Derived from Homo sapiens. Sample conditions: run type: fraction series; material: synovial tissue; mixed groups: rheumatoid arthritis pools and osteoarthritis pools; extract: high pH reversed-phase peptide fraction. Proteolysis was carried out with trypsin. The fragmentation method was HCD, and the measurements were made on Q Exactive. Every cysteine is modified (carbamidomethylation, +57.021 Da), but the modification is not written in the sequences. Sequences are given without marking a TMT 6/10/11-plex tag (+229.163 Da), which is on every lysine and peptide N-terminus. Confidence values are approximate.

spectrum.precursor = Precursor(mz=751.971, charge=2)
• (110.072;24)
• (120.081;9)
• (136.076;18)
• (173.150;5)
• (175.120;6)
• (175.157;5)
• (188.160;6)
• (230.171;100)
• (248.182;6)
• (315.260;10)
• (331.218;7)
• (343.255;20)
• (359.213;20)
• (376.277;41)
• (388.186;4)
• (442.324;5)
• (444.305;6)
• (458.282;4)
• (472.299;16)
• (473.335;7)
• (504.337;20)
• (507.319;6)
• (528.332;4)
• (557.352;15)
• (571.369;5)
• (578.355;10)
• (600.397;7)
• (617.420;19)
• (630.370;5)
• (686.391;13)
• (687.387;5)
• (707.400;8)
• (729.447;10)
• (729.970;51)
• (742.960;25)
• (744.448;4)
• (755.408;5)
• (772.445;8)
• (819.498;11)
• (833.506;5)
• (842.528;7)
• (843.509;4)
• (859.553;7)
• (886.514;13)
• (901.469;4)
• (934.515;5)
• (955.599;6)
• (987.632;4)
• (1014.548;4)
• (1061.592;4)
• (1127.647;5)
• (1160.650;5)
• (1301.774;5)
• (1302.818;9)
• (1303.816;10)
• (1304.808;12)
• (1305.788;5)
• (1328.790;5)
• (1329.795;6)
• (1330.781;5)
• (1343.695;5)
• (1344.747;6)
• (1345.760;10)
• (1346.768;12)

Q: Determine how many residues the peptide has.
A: The peptide is 9 residues long.

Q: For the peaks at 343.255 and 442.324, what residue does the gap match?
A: A gap of 99.069 fits valine (V), residue mass 99.068.

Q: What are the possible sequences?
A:
1. LVDITDIQK (90%)

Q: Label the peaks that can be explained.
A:
mz,ion
230.171,intact tag
376.277,y1
742.960,precursor-H2O^2+
504.337,y2
343.255,b1
617.420,y3
557.352,b3
886.514,b6
315.260,a1
600.397,y3-NH3
442.324,b2
1127.647,b8

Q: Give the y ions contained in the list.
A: y1, y2 and y3.

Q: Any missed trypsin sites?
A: It has none.

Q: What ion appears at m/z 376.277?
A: The peak at m/z 376.277 belongs to y1, i.e. the last residue (K), charge 1+.

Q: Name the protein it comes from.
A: GRAM domain-containing protein 4 (GRAMD4, Q6IC98), residues 513 to 521.